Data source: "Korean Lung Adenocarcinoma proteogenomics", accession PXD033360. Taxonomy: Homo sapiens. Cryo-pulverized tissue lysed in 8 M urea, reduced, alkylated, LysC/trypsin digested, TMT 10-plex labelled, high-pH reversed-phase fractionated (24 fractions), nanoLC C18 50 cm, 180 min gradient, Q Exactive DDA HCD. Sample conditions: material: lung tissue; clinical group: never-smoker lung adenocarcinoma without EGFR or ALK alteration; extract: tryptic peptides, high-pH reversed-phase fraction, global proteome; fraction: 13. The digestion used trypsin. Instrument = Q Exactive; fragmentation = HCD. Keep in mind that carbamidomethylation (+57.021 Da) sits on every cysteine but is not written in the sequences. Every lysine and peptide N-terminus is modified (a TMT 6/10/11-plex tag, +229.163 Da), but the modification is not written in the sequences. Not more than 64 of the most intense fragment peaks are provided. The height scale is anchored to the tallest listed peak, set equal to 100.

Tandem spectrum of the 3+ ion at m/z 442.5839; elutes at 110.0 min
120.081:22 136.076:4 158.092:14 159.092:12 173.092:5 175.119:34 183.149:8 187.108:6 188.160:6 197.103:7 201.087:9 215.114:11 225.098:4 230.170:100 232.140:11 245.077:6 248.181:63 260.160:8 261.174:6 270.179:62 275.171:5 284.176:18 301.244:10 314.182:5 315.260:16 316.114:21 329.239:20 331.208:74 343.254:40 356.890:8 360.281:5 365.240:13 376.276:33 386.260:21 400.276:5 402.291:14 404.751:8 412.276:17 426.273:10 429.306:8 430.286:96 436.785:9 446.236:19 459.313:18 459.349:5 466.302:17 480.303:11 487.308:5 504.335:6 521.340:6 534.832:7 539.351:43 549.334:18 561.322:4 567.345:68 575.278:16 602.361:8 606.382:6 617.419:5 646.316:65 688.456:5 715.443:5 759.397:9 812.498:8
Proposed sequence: LSHIAEDVGR - 0.99
Modified residues: only the fixed ones; Elemental formula: C54[13C]4H97N16[15N]O18; Calculated monoisotopic mass: 1324.7302 Da; Bond coverage: 9 of 9; Species: Homo sapiens; Observed mass: 1324.730 Da; Order taken from the database: none
Ion assignments: 158.092 [y1-NH3], 173.092 [int(AE-CO)], 175.119 [y1], 197.103 [int(SH-CO)], 201.087 [int(AE)], 215.114 [y2-NH3], 225.098 [int(SH)], 230.170 [intact tag], 232.140 [y2], 245.077 [int(ED)], 275.171 [b3-H2O²⁺], 284.176 [b3²⁺], 314.182 [y3-NH3], 315.260 [a1], 316.114 [int(AED)], 331.208 [y3], 343.254 [b1], 402.291 [a2], 412.276 [b2-H2O], 430.286 [b2], 446.236 [y4], 539.351 [a3], 549.334 [b3-H2O], 567.345 [b3], 575.278 [y5], 646.316 [y6], 759.397 [y7]